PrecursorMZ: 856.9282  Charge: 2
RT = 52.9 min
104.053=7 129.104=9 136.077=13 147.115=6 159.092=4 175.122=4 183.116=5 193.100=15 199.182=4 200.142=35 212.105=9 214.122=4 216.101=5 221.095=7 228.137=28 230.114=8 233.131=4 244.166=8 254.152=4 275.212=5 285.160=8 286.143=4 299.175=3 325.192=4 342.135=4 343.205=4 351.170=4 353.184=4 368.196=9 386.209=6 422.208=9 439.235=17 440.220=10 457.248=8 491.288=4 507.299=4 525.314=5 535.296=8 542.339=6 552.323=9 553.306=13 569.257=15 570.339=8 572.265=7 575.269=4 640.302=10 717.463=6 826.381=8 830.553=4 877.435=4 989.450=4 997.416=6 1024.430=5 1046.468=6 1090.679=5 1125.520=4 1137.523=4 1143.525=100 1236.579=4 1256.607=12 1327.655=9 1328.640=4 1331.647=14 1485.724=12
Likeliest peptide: NLGTALPGYWAGSYDK
Match confidence: confident
PTMs: none
Elemental formula: C79H113N19O24
Calculated mass: 1711.8206 Da
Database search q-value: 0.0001
Residues whose order the peaks leave open: N1-L2, G12-D15
Peak labels:
| m/z | ion |
|---|---|
| 1143.525 | y10 |
| 200.142 | a2 |
| 228.137 | b2 |
| 439.235 | b5-H2O |
| 193.100 | GY-CO internal |
| 569.257 | y5 |
| 136.077 | imm Y |
| 553.306 | b6-NH3 |
| 1485.724 | y14 |
| 1256.607 | y11 |
| 640.302 | y6 |
| 440.220 | b5-NH3 |
| 368.196 | b4-H2O |
| 212.105 | GTA-H2O internal |
| 552.323 | b6-H2O |
| 129.104 | y1-H2O |
| 1327.655 | y12 |
| 457.248 | b5 |
| 570.339 | b6 |
| 285.160 | b3 |
| 230.114 | GTA internal |
| 826.381 | y7 |
| 221.095 | GY internal |
| 572.265 | y10++ |
| 1046.468 | y9 |
| 542.339 | a6 |
| 386.209 | b4 |
| 147.115 | y1 |
| 216.101 | AGS internal |
| 989.450 | y8 |
| 343.205 | LGTA internal |
| 575.269 | PGYWA internal |
| 159.092 | imm W |
| 1125.520 | y10-H2O |

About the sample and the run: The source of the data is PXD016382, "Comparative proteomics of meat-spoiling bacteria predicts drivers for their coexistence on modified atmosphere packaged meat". The proteins were cleaved with trypsin. Instrument used: Q Exactive HF-X. Fragmentation used: HCD.